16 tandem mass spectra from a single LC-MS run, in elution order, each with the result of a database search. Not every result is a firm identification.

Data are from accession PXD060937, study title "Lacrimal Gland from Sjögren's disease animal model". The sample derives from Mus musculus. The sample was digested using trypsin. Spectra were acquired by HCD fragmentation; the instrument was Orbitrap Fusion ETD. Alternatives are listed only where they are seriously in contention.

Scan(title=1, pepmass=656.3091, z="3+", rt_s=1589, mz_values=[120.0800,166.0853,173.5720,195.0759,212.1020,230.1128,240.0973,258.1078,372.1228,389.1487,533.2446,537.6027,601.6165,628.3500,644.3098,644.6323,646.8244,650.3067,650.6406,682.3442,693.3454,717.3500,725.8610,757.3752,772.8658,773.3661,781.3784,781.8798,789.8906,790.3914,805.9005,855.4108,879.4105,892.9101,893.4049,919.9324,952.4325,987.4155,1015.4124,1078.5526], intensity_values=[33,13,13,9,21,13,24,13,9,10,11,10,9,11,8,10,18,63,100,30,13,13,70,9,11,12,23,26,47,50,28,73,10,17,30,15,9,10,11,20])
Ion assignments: y15²⁺ (789.8906), y16²⁺ (855.4108), y17²⁺ (919.9324), b2 (258.1078), b3 (389.1487), y15-NH3²⁺ (781.3784), b2-H2O (240.0973), b3-NH3 (372.1228), a2 (230.1128), precursor-H2O³⁺ (650.3067), precursor-NH3³⁺ (650.6406), y15-NH3²⁺ M+1 (781.8798), y15²⁺ M+1 (790.3914)
First choice: QEMEEKGSSMTDGTPLVK 0.60

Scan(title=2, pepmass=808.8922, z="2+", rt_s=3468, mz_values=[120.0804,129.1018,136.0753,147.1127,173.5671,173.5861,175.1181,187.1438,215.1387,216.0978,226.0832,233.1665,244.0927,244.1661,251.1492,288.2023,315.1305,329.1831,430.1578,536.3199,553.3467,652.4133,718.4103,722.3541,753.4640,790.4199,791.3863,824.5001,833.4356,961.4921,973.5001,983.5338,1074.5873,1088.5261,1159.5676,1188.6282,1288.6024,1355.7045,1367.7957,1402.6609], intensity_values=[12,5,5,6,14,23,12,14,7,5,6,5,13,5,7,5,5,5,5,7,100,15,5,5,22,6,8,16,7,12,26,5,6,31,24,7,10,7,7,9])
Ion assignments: y1 (175.1181), y2 (288.2023), y5 (553.3467), y6 (652.4133), y7 (753.4640), y8 (824.5001), y9 (973.5001), y10 (1088.5261), y11 (1159.5676), y12 (1288.6024), y13 (1402.6609), b2 (215.1387), b3 (329.1831), y5-NH3 (536.3199), a2 (187.1438), NE-CO internal (216.0978), NE-H2O internal (226.0832), NE internal (244.0927), NEA internal (315.1305), NEAD internal (430.1578)
First choice: TLNEADC[Methylthio]ATVPPAIR 0.99
Formula: C67H113N19O23S2; Bonds covered: 11 of 14

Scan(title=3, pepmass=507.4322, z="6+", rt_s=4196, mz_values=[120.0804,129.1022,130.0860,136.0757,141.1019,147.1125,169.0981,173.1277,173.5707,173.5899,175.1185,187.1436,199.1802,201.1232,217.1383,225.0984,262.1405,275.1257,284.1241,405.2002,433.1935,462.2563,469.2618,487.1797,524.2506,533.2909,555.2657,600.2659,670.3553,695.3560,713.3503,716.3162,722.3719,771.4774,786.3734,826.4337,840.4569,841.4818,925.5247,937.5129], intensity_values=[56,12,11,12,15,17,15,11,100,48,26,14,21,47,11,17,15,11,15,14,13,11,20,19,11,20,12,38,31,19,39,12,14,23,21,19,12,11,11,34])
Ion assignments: y1 (147.1125), y2 (262.1405), y4 (462.2563), y5 (533.2909), y6 (670.3553), y8 (840.4569), y9 (937.5129), y9²⁺ (469.2618), b5 (600.2659), b6 (713.3503), b7 (826.4337), y1-H2O (129.1022), y1-NH3 (130.0860), a2 (199.1802), PAD internal (284.1241), ASHH internal (433.1935), LSHC[Methylthio] internal (487.1797), imm. F (120.0804)
First choice: LLSHC[Methylthio]LLVTLASHHPADFTPAVHASLDK 0.90
Formula: C136H215N37O38S2; Bonds covered: 10 of 27

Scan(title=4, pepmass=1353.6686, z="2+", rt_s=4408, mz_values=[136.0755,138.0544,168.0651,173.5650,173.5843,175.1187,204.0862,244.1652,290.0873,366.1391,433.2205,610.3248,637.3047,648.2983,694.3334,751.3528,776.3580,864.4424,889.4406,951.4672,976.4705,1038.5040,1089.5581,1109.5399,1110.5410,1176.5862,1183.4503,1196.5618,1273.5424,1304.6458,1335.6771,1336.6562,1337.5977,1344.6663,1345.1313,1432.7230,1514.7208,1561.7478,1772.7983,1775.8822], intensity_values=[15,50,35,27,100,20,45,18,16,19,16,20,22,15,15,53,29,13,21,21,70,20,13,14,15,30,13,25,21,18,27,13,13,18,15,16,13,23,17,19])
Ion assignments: y1 (175.1187), y5 (648.2983), y6 (776.3580), y7 (889.4406), y8 (976.4705), y9 (1089.5581), y10 (1176.5862), y11 (1304.6458), y12 (1432.7230), y13 (1561.7478), y15 (1775.8822), precursor-H2O²⁺ (1344.6663), imm. Y (136.0755)
First choice: YQAAQQLQTLEQQSISLQQDTER 0.99
Formula: C113H184N34O43; Bonds covered: 11 of 22

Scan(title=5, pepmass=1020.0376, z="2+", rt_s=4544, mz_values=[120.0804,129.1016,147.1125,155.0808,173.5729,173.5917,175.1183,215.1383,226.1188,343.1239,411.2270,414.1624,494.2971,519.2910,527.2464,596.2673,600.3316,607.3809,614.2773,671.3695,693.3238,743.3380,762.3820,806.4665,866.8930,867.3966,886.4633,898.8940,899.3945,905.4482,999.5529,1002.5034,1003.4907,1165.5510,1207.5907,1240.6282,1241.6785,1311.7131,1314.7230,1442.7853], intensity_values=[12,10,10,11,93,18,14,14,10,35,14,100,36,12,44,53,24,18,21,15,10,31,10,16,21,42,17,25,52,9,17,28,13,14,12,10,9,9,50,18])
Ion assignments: y1 (147.1125), y5 (600.3316), y6 (671.3695), y8 (886.4633), y9 (999.5529), y12 (1311.7131), b12 (1240.6282), y1-H2O (129.1016), a2 (215.1383)
First choice: LEGDALEQAIISQAPQVEK 0.90
Formula: C88H147N23O32; Bonds covered: 7 of 18

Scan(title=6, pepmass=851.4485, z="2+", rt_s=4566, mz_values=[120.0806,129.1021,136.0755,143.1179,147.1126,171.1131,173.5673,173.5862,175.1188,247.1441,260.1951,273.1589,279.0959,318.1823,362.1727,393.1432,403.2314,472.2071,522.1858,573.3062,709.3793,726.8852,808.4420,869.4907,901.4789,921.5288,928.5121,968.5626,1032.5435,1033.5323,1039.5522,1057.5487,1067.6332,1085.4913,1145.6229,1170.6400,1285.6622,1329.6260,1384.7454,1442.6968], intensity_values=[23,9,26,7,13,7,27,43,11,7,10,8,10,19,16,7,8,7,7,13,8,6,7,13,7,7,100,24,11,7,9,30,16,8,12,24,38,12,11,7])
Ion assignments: y1 (147.1126), y2 (260.1951), y7 (869.4907), y8 (968.5626), y9 (1067.6332), b2 (279.0959), b4 (522.1858), b9 (1085.4913), b11 (1329.6260), b12 (1442.6968), y1-H2O (129.1021), DENL internal (472.2071), imm. Y (136.0755)
First choice: YDENLVVHDIMLLK 0.99
Formula: C77H124N18O23S; Bonds covered: 9 of 13
Another precursor seems to contribute: AVFVDLEPTVIDEVR [z=2] - b2 (171.1131), y1 (175.1188), b3 (318.1823), y3 (403.2314), y8 (928.5121), y9 (1057.5487), y10 (1170.6400), y11 (1285.6622)

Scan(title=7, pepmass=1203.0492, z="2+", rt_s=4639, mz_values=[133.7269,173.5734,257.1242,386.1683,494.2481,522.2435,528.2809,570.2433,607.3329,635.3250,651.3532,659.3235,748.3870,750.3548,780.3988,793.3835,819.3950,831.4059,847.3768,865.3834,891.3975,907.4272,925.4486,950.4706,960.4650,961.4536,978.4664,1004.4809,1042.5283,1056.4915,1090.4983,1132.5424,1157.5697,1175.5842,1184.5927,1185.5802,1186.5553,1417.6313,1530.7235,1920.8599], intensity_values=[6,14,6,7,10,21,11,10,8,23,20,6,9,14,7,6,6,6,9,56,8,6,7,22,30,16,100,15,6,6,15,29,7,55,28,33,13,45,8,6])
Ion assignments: y5 (651.3532), y6 (780.3988), y8 (1042.5283), y11 (1417.6313), y12 (1530.7235), y15 (1920.8599), b3 (257.1242), b4 (386.1683)
First choice: GAQEVFNELPC[Methylthio]EYVEPHELR 0.90
Formula: C105H157N27O34S2; Bonds covered: 8 of 19

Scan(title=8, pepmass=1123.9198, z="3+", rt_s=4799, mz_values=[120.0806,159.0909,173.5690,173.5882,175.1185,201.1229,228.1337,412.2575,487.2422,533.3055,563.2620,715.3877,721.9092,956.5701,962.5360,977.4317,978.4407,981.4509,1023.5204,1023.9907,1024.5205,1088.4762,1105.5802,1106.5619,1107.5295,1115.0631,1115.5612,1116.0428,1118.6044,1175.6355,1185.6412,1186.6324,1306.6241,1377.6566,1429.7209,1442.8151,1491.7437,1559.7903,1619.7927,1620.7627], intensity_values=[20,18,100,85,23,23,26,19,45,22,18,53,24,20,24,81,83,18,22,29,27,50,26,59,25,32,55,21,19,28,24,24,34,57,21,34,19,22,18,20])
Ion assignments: y9 (962.5360), y11 (1118.6044), y12 (1175.6355), y15 (1442.8151), y15²⁺ (721.9092)
First choice: GIAPGPPALSVSPQNNQSPDPGLGGVAASYLNPVK 0.60

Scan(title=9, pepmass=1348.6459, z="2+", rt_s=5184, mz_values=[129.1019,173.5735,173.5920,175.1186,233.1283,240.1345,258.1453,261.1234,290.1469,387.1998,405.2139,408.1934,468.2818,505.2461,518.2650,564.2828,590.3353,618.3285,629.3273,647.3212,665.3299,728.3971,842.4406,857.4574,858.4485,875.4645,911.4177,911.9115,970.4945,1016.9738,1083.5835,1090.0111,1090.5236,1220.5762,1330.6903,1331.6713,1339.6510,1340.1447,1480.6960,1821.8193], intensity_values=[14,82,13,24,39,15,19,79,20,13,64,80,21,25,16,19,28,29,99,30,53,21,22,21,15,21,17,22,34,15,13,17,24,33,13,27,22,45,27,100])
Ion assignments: y1 (175.1186), y2 (290.1469), y5 (629.3273), y6 (728.3971), y7 (842.4406), y8 (970.4945), y9 (1083.5835), y12 (1480.6960), y15 (1821.8193), y15²⁺ (911.4177), y18²⁺ (1090.0111), b2 (258.1453), b4 (518.2650), b5 (665.3299), b7 (875.4645), b2-H2O (240.1345), b5-H2O (647.3212), b7-H2O (857.4574), b7-NH3 (858.4485), precursor-H2O²⁺ (1339.6510), precursor-NH3²⁺ (1340.1447), PY-CO internal (233.1283), PY internal (261.1234), PYF internal (408.1934), PYFP internal (505.2461), PYFPI internal (618.3285), y15²⁺ M+1 (911.9115)
First choice: EKPYFPIPEDC[Methylthio]TFIQNVPLEDR 0.99
Formula: C122H182N28O37S2; Bonds covered: 12 of 21

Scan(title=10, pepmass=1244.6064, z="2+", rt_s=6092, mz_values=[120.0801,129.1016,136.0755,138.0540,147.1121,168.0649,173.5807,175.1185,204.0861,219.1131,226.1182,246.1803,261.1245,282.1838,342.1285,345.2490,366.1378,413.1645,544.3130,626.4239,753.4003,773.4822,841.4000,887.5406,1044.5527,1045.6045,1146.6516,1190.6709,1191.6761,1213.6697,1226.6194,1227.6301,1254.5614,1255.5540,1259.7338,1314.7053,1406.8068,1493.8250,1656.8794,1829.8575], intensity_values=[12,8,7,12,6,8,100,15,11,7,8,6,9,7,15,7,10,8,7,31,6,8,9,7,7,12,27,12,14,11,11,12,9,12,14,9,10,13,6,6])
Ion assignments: y1 (147.1121), y2 (246.1803), y3 (345.2490), y6 (626.4239), y7 (773.4822), y8 (887.5406), y10 (1045.6045), y11 (1146.6516), y12 (1259.7338), y13 (1406.8068), y14 (1493.8250), b2 (219.1131), y1-H2O (129.1016), PED internal (342.1285), PEDA internal (413.1645), imm. F (120.0801)
First choice: AFTNPEDAC[Methylthio]SFITSANFPALVVK 0.90
Formula: C112H170N26O34S2; Bonds covered: 12 of 22

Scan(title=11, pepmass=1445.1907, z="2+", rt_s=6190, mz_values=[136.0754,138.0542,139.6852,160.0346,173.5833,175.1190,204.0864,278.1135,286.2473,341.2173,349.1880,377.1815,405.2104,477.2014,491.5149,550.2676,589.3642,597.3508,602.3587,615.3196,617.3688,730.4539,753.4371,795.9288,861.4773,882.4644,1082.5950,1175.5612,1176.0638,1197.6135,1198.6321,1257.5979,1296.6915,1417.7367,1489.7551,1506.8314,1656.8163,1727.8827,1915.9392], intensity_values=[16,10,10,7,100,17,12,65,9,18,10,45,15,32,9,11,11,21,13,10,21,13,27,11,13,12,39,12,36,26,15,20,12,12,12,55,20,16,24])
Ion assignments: y1 (175.1190), y5 (597.3508), y7 (753.4371), y10 (1082.5950), y11 (1197.6135), y12 (1296.6915), y14 (1506.8314), y21²⁺ (1175.5612), b2 (278.1135), b3 (377.1815), a3 (349.1880), PTYD internal (477.2014), imm. Y (136.0754)
First choice: YNVYPTYDFAC[Methylthio]PIVDSIEGVTHALR 0.90
Formula: C131H193N31O39S2; Bonds covered: 10 of 24

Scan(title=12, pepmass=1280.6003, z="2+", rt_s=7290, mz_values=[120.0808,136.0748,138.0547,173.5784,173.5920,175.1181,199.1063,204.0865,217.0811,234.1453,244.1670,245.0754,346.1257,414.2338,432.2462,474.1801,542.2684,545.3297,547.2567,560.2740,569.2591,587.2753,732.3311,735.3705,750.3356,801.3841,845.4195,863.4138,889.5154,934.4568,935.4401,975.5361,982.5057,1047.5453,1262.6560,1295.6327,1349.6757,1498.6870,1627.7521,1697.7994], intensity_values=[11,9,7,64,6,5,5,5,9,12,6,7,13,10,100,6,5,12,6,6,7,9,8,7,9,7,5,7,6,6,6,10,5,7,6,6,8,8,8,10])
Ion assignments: y2 (234.1453), y4 (432.2462), y5 (545.3297), y9 (975.5361), y15 (1697.7994), b2 (217.0811), b3 (346.1257), b6 (587.2753), b7 (750.3356), b8 (863.4138), b9 (934.4568), y4-H2O (414.2338), b6-H2O (569.2591), b7-H2O (732.3311), b8-H2O (845.4195), PT internal (199.1063), DE internal (245.0754), imm. Y (136.0748)
First choice: TDEIGAYLAEC[Methylthio]MELSTELIPTSK 0.90
Formula: C109H178N24O40S3; Bonds covered: 10 of 22

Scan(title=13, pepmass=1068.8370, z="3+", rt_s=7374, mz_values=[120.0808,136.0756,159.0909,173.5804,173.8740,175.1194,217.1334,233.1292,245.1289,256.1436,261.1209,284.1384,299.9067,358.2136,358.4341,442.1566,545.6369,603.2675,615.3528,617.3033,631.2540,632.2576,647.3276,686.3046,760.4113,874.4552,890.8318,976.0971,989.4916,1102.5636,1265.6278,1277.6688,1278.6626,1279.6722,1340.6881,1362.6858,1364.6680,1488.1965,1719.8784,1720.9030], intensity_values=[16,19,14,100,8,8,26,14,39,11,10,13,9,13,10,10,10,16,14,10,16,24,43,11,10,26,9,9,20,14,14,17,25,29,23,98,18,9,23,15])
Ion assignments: y1 (175.1194), y5 (647.3276), y6 (760.4113), y7 (874.4552), y8 (989.4916), y9 (1102.5636), y10 (1265.6278), y11 (1362.6858), y14 (1719.8784), y22-NH3²⁺ (1364.6680), b4-H2O (442.1566), PF-CO internal (217.1334), PF internal (245.1289), PW-CO internal (256.1436), PW internal (284.1384), LPF internal (358.2136), imm. F (120.0808), imm. Y (136.0756), imm. W (159.0909)
First choice: EQSDFC[Methylthio]PWYIGLPFIPYLDNLPNFNR 0.90
Formula: C151H210N34O40S2; Bonds covered: 9 of 25

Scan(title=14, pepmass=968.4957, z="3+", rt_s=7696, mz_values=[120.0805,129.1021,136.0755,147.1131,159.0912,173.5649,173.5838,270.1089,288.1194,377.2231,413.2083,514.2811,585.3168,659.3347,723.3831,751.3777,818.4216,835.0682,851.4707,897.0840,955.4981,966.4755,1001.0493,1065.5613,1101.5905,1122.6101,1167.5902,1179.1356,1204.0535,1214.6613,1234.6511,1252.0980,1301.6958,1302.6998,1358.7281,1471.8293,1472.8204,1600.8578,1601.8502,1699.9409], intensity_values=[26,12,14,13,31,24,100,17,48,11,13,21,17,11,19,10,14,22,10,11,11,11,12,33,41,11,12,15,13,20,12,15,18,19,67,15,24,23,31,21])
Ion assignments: y1 (147.1131), y3 (377.2231), y4 (514.2811), y5 (585.3168), y9 (1101.5905), y11 (1301.6958), y12 (1358.7281), y14 (1600.8578), y18²⁺ (1001.0493), y19²⁺ (1065.5613), y21²⁺ (1179.1356), b3 (288.1194), y1-H2O (129.1021), y22-NH3²⁺ (1234.6511), b3-H2O (270.1089), imm. F (120.0805), y11 M+1 (1302.6998), y14 M+1 (1601.8502)
First choice: ADTMQNIESTIVELGSIFQQLAHMVK 0.99
Formula: C126H207N33O41S2; Bonds covered: 12 of 25

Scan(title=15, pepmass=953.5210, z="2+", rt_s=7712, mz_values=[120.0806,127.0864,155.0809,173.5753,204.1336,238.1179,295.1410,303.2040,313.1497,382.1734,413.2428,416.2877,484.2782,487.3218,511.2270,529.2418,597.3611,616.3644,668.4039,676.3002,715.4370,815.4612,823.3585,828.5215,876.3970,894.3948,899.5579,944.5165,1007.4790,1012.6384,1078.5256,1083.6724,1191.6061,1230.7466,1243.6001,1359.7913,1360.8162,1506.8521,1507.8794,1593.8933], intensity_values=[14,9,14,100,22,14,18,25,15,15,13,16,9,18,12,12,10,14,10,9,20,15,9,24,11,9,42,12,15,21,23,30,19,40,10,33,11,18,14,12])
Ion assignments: y2 (204.1336), y3 (303.2040), y4 (416.2877), y5 (487.3218), y6 (616.3644), y7 (715.4370), y8 (828.5215), y9 (899.5579), y10 (1012.6384), y11 (1083.6724), y12 (1230.7466), y13 (1359.7913), y14 (1506.8521), y15 (1593.8933), b2 (155.0809), b4 (313.1497), b7 (676.3002), b8 (823.3585), b9 (894.3948), b10 (1007.4790), b11 (1078.5256), b12 (1191.6061), b4-H2O (295.1410), b5-H2O (382.1734), b6-H2O (529.2418), b9-H2O (876.3970), a2 (127.0864), precursor-H2O²⁺ (944.5165), imm. F (120.0806)
First choice: GPGTSFEFALAIVEALVGK 0.99
Formula: C89H140N20O26; Bonds covered: 15 of 18

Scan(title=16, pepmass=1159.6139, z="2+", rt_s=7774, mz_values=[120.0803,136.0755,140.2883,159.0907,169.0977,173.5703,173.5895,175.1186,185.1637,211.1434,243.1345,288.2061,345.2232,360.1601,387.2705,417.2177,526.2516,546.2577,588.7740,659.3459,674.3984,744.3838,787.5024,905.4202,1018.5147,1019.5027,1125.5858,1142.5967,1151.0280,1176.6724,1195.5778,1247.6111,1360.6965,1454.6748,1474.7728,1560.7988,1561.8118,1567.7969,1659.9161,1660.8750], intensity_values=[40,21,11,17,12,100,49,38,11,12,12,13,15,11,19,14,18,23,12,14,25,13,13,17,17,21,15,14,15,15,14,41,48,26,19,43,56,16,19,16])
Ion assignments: y1 (175.1186), y7 (905.4202), y8 (1018.5147), y10 (1247.6111), y11 (1360.6965), y13 (1560.7988), b4 (417.2177), b5 (546.2577), b6 (659.3459), y13 M+1 (1561.8118)
First choice: LGVM[Oxidation]ELVSLLTQIIEETEER 0.90
Formula: C100H172N24O36S; Bonds covered: 9 of 19